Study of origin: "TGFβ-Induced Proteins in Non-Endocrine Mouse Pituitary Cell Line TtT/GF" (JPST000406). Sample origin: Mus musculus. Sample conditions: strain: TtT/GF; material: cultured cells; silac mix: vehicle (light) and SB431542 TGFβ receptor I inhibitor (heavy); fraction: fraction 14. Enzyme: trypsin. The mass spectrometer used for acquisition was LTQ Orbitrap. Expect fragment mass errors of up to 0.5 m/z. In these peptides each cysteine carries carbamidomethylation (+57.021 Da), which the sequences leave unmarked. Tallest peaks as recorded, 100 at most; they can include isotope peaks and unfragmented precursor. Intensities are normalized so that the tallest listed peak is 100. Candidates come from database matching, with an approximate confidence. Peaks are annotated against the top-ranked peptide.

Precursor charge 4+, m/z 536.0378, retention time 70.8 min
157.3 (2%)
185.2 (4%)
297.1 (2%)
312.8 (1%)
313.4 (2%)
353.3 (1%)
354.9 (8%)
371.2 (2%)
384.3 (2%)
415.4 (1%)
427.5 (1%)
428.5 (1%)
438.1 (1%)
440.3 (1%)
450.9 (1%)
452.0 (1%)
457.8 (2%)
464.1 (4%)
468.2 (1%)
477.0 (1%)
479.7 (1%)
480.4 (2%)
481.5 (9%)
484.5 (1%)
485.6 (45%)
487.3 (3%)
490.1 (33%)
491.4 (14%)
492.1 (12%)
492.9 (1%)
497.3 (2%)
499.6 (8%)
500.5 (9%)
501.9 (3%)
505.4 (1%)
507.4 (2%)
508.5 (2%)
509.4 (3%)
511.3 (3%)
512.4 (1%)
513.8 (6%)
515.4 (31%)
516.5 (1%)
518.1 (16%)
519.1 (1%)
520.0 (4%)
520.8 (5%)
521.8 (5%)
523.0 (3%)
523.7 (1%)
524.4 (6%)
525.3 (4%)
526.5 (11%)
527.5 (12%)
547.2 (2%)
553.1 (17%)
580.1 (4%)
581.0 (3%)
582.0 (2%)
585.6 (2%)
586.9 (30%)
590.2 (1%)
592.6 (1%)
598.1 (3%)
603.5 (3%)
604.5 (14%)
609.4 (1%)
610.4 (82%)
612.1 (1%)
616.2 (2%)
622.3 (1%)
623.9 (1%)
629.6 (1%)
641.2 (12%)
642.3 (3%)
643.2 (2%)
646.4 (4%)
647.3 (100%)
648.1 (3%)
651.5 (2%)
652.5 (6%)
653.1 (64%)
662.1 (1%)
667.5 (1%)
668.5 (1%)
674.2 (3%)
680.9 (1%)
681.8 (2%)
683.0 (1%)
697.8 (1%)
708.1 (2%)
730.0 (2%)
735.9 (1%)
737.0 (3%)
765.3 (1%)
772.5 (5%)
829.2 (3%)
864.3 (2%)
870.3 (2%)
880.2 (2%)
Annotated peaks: y12++ (737.0) | y12+++ (492.1) | y13++ (772.5) | y13+++ (515.4) | y14+++ (553.1) | y15+++ (586.9) | y16+++ (610.4) | y17+++ (653.1) | b2+ (185.2) | b12++ (603.5) | y16-H2O+++ (604.5)
Best candidate: ALQATLATQLHGIDDHFQR[+6.0201]
Confidence: very high, 99%
Competing matches: none found
Modifications: a heavy SILAC label on R19 | Formula: C87[13C]6H147N29O29 | Error: +4.7 ppm | Matched intensity: 37% | From protein: Glypican-1 (Gpc1, Q9QZF2) | Location: 95-113 | Stretches of unproven order: A1-L2, T8-G12, I13-R19